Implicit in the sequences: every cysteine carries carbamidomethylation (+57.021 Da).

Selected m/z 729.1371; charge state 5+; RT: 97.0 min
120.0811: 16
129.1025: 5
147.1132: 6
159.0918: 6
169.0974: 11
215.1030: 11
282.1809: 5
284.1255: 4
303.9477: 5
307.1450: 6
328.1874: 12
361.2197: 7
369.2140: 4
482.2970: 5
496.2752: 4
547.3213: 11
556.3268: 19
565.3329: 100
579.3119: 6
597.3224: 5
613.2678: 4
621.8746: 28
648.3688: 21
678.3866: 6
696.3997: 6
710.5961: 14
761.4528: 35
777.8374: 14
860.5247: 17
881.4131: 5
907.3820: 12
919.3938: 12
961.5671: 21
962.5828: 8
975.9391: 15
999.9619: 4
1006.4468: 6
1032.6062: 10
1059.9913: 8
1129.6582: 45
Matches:
1. KAHCLSEVEHDTM(+15.99)PADLPAIAADFVEDQEVCK (confidence 90%)
Calculated monoisotopic mass: 3640.6484 Da | Matched intensity: 19% | Bond coverage: 8 of 31 | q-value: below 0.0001 | From protein: Albumin (Alb, P07724) | Neutral mass: 3640.649 Da | Order taken from the database: K1-M13, P14-D16, P18-A19, I20-F24, E26-V30
Peak annotations: 120.0811 is immonium F; 129.1025 is y1-H2O; 147.1132 is y1; 307.1450 is y2; 613.2678 is b16³⁺; 777.8374 is b13²⁺; 907.3820 is y7; 919.3938 is b16²⁺; 975.9391 is b17²⁺; 1006.4468 is y8; 1059.9913 is b19²⁺

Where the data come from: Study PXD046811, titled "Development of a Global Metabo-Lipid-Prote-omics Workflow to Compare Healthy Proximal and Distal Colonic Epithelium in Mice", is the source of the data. The specimen is from Mus musculus. Sample conditions: genotype: wild type; health: healthy. Protease used: trypsin. The instrument was Q Exactive HF-X, and the fragmentation method was HCD.